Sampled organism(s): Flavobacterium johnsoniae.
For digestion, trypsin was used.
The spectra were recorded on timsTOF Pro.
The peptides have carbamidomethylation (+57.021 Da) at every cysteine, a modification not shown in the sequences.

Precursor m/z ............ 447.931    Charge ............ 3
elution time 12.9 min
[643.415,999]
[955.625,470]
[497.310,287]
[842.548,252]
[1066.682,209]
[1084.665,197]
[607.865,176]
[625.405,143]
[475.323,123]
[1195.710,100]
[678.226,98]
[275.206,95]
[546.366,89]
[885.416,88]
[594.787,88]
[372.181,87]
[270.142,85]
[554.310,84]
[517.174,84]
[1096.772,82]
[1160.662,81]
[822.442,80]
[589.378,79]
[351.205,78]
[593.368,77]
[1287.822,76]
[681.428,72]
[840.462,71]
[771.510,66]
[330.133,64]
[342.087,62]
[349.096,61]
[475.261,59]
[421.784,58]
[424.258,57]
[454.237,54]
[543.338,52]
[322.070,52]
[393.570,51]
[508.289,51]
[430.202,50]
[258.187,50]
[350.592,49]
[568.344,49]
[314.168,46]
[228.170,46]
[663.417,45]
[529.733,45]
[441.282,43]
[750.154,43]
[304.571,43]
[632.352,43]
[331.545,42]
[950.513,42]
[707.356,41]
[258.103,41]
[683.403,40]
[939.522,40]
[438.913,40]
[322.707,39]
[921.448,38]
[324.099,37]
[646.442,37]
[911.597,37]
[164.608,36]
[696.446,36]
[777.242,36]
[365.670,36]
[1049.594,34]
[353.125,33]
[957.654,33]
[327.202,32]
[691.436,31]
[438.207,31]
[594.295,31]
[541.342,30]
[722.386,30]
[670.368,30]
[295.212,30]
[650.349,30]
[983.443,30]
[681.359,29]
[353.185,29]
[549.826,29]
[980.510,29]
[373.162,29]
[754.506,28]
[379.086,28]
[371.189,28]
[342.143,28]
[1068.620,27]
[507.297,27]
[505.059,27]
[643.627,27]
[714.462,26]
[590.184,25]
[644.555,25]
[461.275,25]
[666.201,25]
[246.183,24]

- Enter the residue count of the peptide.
  The peptide is 13 residues long.

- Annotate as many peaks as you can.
  275.206 y2, 330.133 AEE internal, 421.784 y8++, 475.323 y4, 497.310 PATVK internal, 546.366 y5, 625.405 y6-H2O, 643.415 y6, 681.359 b7-H2O, 771.510 y7, 842.548 y8, 950.513 b10-H2O, 955.625 y9, 1066.682 y10-H2O, 1084.665 y10, 1195.710 y11-H2O

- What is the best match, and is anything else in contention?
  GAEELAKPATVKK
Estimated confidence: 0.99